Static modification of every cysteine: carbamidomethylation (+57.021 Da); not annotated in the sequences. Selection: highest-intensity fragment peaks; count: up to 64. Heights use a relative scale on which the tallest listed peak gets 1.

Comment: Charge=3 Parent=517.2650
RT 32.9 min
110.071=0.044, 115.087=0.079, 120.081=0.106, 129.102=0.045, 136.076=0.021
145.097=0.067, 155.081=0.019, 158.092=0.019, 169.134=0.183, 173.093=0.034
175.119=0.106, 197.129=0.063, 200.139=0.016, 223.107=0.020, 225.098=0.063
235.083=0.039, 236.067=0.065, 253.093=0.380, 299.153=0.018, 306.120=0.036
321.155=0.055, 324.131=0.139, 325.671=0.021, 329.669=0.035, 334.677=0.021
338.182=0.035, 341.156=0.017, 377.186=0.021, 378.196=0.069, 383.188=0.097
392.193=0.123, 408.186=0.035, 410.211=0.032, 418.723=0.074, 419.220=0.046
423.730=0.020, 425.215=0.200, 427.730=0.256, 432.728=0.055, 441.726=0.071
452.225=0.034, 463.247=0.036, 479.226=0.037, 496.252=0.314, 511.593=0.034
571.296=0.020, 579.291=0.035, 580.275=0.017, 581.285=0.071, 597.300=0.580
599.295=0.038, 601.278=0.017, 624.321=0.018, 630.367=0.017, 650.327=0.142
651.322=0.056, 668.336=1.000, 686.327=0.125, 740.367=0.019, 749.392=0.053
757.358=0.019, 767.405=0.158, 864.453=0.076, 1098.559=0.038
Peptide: DHAKFSPVATASYR (prob. 99%)
Theoretical neutral mass: 1548.7685 Da
Mass error: +3.0 ppm
Share of listed intensity explained: 83%
Source protein: DNA-directed RNA polymerases I and III subunit RPAC1 (POLR1C, O15160)
Protein positions: 221-234
Precursor neutral mass: 1548.773 Da
Identified fragments: 175.119 -> y(1), 338.182 -> y(2), 425.215 -> y(3), 496.252 -> y(4), 597.300 -> y(5), 299.153 -> y(5)^2+, 668.336 -> y(6), 767.405 -> y(7), 864.453 -> y(8), 432.728 -> y(8)^2+, 1098.559 -> y(10), 253.093 -> b(2), 324.131 -> b(3), 452.225 -> b(4), 599.295 -> b(5), 686.327 -> b(6), 392.193 -> b(7)^2+, 441.726 -> b(8)^2+, 158.092 -> y(1)-NH3, 321.155 -> y(2)-NH3, 408.186 -> y(3)-NH3, 479.226 -> y(4)-NH3, 579.291 -> y(5)-H2O, 580.275 -> y(5)-NH3, 650.327 -> y(6)-H2O, 325.671 -> y(6)-H2O^2+, 749.392 -> y(7)-H2O, 423.730 -> y(8)-H2O^2+, 235.083 -> b(2)-H2O, 306.120 -> b(3)-H2O, 581.285 -> b(5)-H2O, 383.188 -> b(7)-H2O^2+, 225.098 -> a(2), 571.296 -> a(5), 511.593 -> precursor-NH3^3+, 145.097 -> int AT-CO, 155.081 -> int AT-H2O, 169.134 -> int PV-CO, 173.093 -> int AT, 197.129 -> int PV, 200.139 -> int AK, 110.071 -> immonium H, 120.081 -> immonium F, 136.076 -> immonium Y

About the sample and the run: Origin (species): Homo sapiens. Digested with trypsin. Ions fragmented via HCD.